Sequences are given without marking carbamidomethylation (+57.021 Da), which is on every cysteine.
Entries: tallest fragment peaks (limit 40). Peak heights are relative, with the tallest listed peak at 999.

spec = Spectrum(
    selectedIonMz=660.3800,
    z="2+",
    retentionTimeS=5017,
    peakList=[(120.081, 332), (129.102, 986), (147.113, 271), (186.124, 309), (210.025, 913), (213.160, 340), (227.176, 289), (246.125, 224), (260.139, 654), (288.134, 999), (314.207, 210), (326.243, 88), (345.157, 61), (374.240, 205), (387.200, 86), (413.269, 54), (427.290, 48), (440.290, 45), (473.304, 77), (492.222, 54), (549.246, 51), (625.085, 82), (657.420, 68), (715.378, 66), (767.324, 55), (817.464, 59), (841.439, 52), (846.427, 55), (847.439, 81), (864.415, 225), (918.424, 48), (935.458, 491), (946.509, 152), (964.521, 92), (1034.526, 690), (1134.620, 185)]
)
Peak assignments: 120.08 (imm. F) | 129.10 (y(1)-18) | 147.11 (y(1)) | 186.12 (b(2)) | 326.24 (internal IVI) | 345.16 (internal CAI) | 374.24 (y(3)) | 473.30 (y(4)) | 492.22 (internal LFCA) | 657.42 (y(6)) | 817.46 (y(7)) | 847.44 (b(8)) | 946.51 (b(9)) | 964.52 (y(8)) | 1134.62 (y(10))
Peptide: GKGLFCAIVINK
P(correct): 99%
Matched intensity: 35%

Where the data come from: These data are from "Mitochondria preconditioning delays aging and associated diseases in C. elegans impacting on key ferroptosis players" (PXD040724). The sample material stems from Caenorhabditis elegans. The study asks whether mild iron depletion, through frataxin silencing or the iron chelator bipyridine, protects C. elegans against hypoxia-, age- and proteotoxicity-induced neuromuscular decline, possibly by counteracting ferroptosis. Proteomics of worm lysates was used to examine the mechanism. Conditions of this sample: material: whole worms; extract: tryptic digest of worm lysate. Protease for the digest: trypsin. Which instrument? Q Exactive.